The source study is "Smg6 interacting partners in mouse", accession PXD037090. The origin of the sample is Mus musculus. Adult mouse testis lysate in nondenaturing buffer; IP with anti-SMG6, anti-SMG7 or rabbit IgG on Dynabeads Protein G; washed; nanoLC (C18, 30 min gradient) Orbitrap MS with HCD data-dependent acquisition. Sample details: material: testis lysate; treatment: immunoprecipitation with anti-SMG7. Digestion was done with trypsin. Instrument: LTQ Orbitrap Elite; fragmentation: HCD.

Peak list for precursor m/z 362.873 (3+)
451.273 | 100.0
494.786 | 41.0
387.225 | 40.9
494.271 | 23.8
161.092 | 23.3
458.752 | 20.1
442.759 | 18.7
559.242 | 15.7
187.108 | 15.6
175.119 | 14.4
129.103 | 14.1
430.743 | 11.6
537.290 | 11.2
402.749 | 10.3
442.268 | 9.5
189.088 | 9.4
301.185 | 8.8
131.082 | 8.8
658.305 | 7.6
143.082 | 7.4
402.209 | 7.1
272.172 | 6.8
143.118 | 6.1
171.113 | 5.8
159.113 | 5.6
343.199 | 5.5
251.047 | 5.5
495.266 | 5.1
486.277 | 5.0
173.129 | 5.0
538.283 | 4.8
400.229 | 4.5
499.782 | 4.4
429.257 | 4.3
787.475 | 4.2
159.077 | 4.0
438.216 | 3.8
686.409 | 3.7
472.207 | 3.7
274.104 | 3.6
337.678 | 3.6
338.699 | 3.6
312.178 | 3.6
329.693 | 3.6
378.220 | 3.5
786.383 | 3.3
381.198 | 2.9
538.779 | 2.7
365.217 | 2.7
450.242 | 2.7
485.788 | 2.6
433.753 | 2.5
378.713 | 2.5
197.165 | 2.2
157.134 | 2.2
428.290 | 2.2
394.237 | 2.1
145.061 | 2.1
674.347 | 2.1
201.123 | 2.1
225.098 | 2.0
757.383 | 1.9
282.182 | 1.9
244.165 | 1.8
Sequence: VALGREQSAR
Reliability: 0.90
Molecular formula: C44H79N17O15
Cleavages seen: 4 of 9
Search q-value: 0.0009
Measured neutral mass: 1085.597 Da
Matched peaks:
451.273 | 100.0 ?
494.786 | 41.0 ?
387.225 | 40.9 ?
494.271 | 23.8 y9(2+)
161.092 | 23.3 ?
458.752 | 20.1 y8(2+)
442.759 | 18.7 ?
559.242 | 15.7 ?
187.108 | 15.6 ?
175.119 | 14.4 y1
129.103 | 14.1 ?
430.743 | 11.6 ?
537.290 | 11.2 ?
402.749 | 10.3 ?
442.268 | 9.5 ?
189.088 | 9.4 ?
301.185 | 8.8 ?
131.082 | 8.8 ?
658.305 | 7.6 ?
143.082 | 7.4 ?
402.209 | 7.1 y7(2+)
272.172 | 6.8 ?
143.118 | 6.1 a2
171.113 | 5.8 b2
159.113 | 5.6 ?
343.199 | 5.5 ?
251.047 | 5.5 ?
495.266 | 5.1 ?
486.277 | 5.0 ?
173.129 | 5.0 ?
538.283 | 4.8 ?
400.229 | 4.5 ?
499.782 | 4.4 ?
429.257 | 4.3 ?
787.475 | 4.2 ?
159.077 | 4.0 ?
438.216 | 3.8 ?
686.409 | 3.7 ?
472.207 | 3.7 ?
274.104 | 3.6 ?
337.678 | 3.6 ?
338.699 | 3.6 ?
312.178 | 3.6 ?
329.693 | 3.6 ?
378.220 | 3.5 ?
786.383 | 3.3 y7-NH3
381.198 | 2.9 ?
538.779 | 2.7 ?
365.217 | 2.7 ?
450.242 | 2.7 y8-NH3(2+)
485.788 | 2.6 ?
433.753 | 2.5 ?
378.713 | 2.5 ?
197.165 | 2.2 ?
157.134 | 2.2 ?
428.290 | 2.2 ?
394.237 | 2.1 ?
145.061 | 2.1 ?
674.347 | 2.1 ?
201.123 | 2.1 ?
225.098 | 2.0 ?
757.383 | 1.9 ?
282.182 | 1.9 ?
244.165 | 1.8 ?
Probable second peptide in the scan: KLSVVSC(cam)HR/3 at m/z 362.53, with 312.18 [y2] | 428.29 [b4] | 472.21 [y3] | 559.24 [y4] | 757.38 [y6]